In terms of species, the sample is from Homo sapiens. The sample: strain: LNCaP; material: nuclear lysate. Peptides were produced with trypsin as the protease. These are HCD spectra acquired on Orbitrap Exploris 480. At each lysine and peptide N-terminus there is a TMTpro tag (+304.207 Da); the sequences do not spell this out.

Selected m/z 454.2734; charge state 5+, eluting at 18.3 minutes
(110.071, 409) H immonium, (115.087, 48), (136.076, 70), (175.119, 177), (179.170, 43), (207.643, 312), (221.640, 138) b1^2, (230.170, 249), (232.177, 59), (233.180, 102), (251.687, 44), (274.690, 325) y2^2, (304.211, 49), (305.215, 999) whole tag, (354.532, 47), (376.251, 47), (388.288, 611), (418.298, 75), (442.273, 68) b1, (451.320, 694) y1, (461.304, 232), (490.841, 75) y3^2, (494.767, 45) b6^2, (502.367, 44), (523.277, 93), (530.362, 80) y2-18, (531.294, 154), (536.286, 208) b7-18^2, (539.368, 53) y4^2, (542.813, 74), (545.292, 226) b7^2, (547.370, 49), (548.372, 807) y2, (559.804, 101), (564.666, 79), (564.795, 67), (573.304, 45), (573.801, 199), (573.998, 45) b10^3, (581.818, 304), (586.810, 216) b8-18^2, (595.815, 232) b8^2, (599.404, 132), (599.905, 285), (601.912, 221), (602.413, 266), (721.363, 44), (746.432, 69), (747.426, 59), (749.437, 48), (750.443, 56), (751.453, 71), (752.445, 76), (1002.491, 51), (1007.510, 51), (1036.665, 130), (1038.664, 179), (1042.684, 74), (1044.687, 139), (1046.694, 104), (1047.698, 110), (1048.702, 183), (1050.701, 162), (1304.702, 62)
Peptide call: HGFREGTTPKPK, probability 0.99
Modifications: only the fixed ones
Theoretical neutral mass: 2266.3368 Da
Mass error: -2.7 ppm
Share of listed intensity explained: 44%
Backbone bonds with an ion: 7 of 11
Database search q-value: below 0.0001
Source protein: Large ribosomal subunit protein eL37 (RPL37, P61927)
Position in protein: 76-87
Taxon: Homo sapiens
Neutral mass: 2266.331 Da
Residues whose order the peaks leave open: G2-G6